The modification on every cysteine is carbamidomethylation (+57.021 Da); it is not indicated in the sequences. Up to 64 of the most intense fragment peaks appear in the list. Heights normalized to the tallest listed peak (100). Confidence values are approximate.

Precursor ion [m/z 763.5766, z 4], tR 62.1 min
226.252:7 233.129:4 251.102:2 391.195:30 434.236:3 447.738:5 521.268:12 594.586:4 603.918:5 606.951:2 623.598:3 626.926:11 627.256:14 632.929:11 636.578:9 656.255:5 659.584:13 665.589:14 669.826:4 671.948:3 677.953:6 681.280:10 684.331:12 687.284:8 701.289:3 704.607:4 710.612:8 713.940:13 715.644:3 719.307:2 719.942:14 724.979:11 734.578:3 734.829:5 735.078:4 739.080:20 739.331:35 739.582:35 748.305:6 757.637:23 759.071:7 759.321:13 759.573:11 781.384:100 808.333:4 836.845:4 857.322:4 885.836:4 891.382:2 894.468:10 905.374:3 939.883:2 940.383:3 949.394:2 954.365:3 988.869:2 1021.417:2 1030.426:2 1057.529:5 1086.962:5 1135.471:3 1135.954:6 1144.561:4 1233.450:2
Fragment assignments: 251.102 is internal SY; 391.195 is y7²⁺; 434.236 is y4; 447.738 is y8²⁺; 521.268 is y5; 606.951 is y16³⁺; 636.578 is b16³⁺; 665.589 is b17³⁺; 669.826 is y12²⁺; 684.331 is y6; 701.289 is b12-H3PO4²⁺; 719.942 is b18³⁺; 739.080 is precursor-H3PO4⁴⁺; 739.331 is precursor-H3PO4⁴⁺ iso1; 739.582 is precursor-H3PO4⁴⁺ iso2; 757.637 is b19³⁺; 759.071 is precursor-H2O⁴⁺; 759.321 is precursor-NH3⁴⁺; 759.573 is precursor-NH3⁴⁺ iso1; 781.384 is y7; 808.333 is b14-H3PO4²⁺; 836.845 is b15-H3PO4²⁺; 857.322 is b14²⁺; 885.836 is b15²⁺; 894.468 is y8; 905.374 is b16-H3PO4²⁺; 954.365 is b16²⁺; 988.869 is b17-H2O²⁺; 1030.426 is b18-H3PO4²⁺; 1057.529 is y9; 1086.962 is b19-H3PO4²⁺; 1135.471 is b10-H3PO4; 1135.954 is b19²⁺; 1144.561 is y10; 1233.450 is b10
Peptide: TNS[Phospho]DREFTSDHEVDGHSYLPYSSATR (0.35); else TNSDREFTS[Phospho]DHEVDGHSYLPYSSATR (0.20); else T[Phospho]NSDREFTSDHEVDGHSYLPYSSATR (0.20); else TNSDREFT[Phospho]SDHEVDGHSYLPYSSATR (0.10)
The fragments leave the site open.

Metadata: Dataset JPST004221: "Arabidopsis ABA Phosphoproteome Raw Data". Sample species: Arabidopsis thaliana. Recorded for this sample: strain: Col-0; genotype: wild type; material: shoot; treatment: abscisic acid (ABA); dose: 50 µM; time: 90 min; extract: phosphopeptide enrichment (HAMMOC). Peptides were generated by digestion with trypsin. MS2 spectra: HCD, acquired on Q Exactive.